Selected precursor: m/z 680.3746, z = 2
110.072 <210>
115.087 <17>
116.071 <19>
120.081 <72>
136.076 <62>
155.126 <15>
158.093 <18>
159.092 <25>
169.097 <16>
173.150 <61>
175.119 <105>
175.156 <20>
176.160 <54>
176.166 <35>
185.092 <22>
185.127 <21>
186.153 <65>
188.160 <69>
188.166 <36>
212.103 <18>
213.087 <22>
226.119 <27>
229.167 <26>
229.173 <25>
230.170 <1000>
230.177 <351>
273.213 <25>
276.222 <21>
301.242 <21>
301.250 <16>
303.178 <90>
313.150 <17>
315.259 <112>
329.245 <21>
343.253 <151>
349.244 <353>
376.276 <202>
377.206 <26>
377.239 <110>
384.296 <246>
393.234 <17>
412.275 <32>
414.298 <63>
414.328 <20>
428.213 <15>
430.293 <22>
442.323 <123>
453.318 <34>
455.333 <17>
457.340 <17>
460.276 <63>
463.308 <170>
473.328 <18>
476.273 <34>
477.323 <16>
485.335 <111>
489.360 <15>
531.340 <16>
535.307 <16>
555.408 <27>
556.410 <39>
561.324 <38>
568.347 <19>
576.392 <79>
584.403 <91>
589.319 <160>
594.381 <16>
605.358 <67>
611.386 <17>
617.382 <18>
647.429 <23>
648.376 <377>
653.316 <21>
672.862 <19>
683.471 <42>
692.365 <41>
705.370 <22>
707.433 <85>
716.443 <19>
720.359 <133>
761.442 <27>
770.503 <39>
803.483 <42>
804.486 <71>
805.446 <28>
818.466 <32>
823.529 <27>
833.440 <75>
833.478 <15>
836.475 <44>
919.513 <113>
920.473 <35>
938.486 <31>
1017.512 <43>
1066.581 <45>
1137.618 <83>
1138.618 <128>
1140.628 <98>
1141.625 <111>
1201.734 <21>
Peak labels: tag ion at 230.170, prec-CH4SO++ at 648.376, a1+ at 349.244, y1+ at 376.276, y2+ at 463.308, b3-CH4SO+ at 589.319, b4-CH4SO+ at 720.359, y6-CH4SO+ at 919.513, b1+ at 377.239, y4+ at 707.433, y3+ at 576.392, b5-CH4SO+ at 833.440, immonium F at 120.081, b2-CH4SO+ at 460.276, y5+ at 836.475, b6-CH4SO+ at 920.473, y5-H2O+ at 818.466, b3+ at 653.316
First choice: [TMT6plex]-FM[Oxidation]EMLSK[TMT6plex] (0.99)
Modifications: a TMT 6/10/11-plex tag on the N-terminus, oxidation on M2 and a TMT 6/10/11-plex tag on K7
Elemental formula: C55[13C]8H104N10[15N]2O16S2
Calculated monoisotopic mass: 1358.7344 Da
Mass error: +0.2 ppm
Bonds covered: 6 of 6
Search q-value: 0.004
Species: Homo sapiens
Neutral mass: 1358.735 Da

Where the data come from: In terms of species, the sample is from Homo sapiens. Sample details: run type: fraction series; material: cells; fraction: 7. Proteins were proteolysed with trypsin. The fragmentation method was HCD, and the measurements were made on Q Exactive HF.